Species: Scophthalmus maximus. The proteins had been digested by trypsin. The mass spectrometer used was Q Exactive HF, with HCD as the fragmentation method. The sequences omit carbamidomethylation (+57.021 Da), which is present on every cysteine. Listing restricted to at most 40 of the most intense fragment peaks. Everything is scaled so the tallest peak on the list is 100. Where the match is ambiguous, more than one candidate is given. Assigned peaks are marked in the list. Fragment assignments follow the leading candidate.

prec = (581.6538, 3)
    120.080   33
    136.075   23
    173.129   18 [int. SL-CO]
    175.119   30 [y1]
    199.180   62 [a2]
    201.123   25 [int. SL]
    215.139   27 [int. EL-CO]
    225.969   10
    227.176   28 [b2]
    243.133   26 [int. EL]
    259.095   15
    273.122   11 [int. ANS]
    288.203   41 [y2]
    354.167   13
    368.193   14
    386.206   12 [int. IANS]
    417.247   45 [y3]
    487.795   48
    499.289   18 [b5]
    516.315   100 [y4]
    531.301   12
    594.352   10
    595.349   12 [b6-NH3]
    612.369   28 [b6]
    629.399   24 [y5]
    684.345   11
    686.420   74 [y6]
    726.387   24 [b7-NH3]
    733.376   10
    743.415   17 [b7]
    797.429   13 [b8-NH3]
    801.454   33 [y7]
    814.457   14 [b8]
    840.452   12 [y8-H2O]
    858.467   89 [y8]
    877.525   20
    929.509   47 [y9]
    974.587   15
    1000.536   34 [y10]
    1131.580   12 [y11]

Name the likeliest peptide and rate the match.
LIANSLMAAGDGLVELR
P(correct): 0.99